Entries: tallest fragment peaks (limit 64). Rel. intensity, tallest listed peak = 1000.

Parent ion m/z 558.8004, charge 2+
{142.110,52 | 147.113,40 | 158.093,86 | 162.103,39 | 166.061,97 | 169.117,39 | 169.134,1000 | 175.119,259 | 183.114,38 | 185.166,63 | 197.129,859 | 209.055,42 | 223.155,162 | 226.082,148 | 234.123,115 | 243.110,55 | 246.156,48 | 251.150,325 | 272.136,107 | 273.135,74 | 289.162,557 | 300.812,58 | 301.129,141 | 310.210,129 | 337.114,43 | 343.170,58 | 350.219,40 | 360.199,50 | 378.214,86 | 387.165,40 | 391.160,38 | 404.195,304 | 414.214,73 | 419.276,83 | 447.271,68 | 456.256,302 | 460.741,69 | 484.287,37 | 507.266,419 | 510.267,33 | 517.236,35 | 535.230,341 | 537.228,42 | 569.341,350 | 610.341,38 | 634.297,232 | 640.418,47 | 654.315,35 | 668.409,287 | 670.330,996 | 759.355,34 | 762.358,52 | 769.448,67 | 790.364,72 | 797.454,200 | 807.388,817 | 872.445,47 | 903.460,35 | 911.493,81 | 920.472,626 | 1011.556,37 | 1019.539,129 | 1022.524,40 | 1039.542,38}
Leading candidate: PVLHYFNAR - confident, 99%
Explained intensity: 64% | Backbone bonds with an ion: 8 of 8 | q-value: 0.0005 | Order not fixed by the main ion series: none
What each peak is: 169.134: a2, 670.330: y5, 197.129: b2, 807.388: y6, 920.472: y7, 507.266: y4, 251.150: LH internal, 404.195: y6^2+, 175.119: y1, 223.155: LH-28 internal, 301.129: HY internal, 1019.539: y8, 310.210: b3, 158.093: y1-17, 419.276: a4, 273.135: HY-28 internal, 414.214: LHY internal, 790.364: y6-17, 460.741: y7^2+, 447.271: b4, 343.170: y3-17, 360.199: y3, 246.156: y2, 350.219: VLH internal, 610.341: b5, 510.267: y8^2+

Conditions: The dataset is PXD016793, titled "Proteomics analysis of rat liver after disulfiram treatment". The sample was prepared from Rattus norvegicus. Sample conditions: strain: Sprague-Dawley; material: liver; treatment: disulfiram; dose: 100 mg/kg body weight; medium: standard diet; time: 12 weeks. Protease for the digest: trypsin. Note that the data were acquired on Q Exactive with HCD fragmentation.